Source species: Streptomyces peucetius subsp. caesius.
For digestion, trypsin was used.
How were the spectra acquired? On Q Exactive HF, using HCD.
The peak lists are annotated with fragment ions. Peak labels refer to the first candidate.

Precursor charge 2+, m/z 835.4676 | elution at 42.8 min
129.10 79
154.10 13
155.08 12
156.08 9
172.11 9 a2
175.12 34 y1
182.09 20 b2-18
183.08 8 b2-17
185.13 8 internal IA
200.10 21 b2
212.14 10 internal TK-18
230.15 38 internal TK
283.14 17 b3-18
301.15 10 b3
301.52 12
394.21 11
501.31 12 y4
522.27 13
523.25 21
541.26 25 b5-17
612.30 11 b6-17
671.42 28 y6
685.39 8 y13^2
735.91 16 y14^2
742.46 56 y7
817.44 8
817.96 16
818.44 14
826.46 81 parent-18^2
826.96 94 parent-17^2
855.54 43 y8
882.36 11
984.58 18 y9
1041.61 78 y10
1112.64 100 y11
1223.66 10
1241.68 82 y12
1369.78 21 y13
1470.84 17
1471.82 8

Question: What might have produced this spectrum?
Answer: QATKEAGEIAGLNVLR
Match probability: 99%

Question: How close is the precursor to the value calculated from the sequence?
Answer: Compared with the calculated m/z (835.4652), the error amounts to +2.9 ppm.

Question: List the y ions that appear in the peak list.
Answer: y1, y4, y6, y7, y8, y9, y10, y11, y12, y13 and y14.

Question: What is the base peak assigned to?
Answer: It is y11 at m/z 1112.64: the last 11 residues (AGEIAGLNVLR), charge 1+.

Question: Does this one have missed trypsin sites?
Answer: Yes, 1; the enzyme did not cut after K4.